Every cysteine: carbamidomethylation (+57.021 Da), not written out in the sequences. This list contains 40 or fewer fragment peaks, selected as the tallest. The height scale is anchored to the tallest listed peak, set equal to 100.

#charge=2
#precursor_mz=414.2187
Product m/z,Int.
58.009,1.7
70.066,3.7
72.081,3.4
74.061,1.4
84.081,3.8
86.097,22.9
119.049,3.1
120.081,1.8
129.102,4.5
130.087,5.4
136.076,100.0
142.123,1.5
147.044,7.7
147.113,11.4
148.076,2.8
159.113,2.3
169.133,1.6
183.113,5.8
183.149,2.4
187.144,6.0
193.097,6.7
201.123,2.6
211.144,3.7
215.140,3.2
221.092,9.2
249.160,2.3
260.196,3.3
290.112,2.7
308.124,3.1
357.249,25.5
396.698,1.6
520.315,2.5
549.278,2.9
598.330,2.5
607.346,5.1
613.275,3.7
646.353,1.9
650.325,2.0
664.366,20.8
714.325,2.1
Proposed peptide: YGSYPLK
Assignment confidence: 99%
Modifications: none
Calculated monoisotopic mass: 826.4225 Da
Explained intensity: 79%
Neutral mass: 826.423 Da
Order not fixed by the main ion series: none
What each peak is:
mz,ion
147.113,y1 +K
260.196,y2 +L
357.249,y3 +P
520.315,y4 +Y
607.346,y5 +S
664.366,y6 +G
221.092,b2 +YG
308.124,b3 +S
129.102,y1-H2O
130.087,y1-NH3
646.353,y6-H2O
290.112,b3-H2O
193.097,a2
183.149,int(PL-CO)
211.144,int(PL)
70.066,immonium P
84.081,immonium K-NH3
86.097,immonium L/I
136.076,immonium Y

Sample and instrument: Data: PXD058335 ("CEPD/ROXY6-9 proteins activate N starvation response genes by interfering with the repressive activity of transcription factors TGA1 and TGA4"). The sample material stems from Arabidopsis thaliana. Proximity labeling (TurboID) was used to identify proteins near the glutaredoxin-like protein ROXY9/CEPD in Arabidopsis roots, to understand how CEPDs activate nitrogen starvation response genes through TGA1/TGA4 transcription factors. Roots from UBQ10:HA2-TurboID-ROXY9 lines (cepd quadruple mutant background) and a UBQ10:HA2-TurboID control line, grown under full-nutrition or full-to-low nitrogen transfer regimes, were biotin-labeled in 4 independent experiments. Sample conditions: strain: Col-0; material: root; treatment: biotin 150 µM, 1 h; extract: streptavidin pull-down of biotinylated proteins. The digest was prepared with trypsin. Tandem mass spectra were obtained on Q Exactive HF. Processing: isotope clusters collapsed and converted to charge 1; other peaks left as measured.